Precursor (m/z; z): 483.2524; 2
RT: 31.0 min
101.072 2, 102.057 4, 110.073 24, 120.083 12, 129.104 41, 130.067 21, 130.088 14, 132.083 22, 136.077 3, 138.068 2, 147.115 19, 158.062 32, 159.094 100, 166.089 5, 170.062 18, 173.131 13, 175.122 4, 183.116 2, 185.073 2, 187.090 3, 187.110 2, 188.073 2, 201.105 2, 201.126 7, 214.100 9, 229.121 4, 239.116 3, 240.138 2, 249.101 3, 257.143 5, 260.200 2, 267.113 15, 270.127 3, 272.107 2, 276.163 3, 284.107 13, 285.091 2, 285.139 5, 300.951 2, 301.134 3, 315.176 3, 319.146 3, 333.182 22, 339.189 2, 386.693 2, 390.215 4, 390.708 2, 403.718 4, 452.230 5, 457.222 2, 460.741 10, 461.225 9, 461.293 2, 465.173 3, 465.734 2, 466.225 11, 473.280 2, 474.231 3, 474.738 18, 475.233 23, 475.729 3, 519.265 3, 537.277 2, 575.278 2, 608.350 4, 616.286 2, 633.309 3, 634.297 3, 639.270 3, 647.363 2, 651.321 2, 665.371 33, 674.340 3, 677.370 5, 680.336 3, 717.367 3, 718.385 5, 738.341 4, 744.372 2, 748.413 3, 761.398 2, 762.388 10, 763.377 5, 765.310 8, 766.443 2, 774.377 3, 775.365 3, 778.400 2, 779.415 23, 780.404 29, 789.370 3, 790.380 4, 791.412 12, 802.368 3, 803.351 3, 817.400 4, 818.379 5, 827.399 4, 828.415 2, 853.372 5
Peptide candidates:
1) WNGFKGEK (99%)
Modifications: none
Molecular formula: C45H64N12O12
Calculated monoisotopic mass: 964.4767 Da
Mass error: +14.1 ppm
Cleavages seen: 6 of 7
Specificity: one end was not made by the enzyme
Matched peaks:
102.057  immonium E
120.083  immonium F
129.104  y1-H2O
130.088  y1-NH3
147.115  y1
159.094  immonium W
276.163  y2
284.107  b2-NH3
301.134  b2
319.146  NGF internal
333.182  y3
390.215  y7²⁺
474.738  precursor-NH3²⁺
608.350  y5
647.363  y6-H2O
665.371  y6
761.398  y7-H2O
762.388  y7-NH3
779.415  y7
802.368  b7-NH3

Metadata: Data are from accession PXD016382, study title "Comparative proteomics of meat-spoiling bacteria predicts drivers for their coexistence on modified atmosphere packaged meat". Experimental condition: material: bacterial cells; medium: meat simulation medium; time: exponential growth phase. Proteolytic enzyme: trypsin. The instrument in this experiment was Q Exactive HF-X; ions were fragmented by HCD.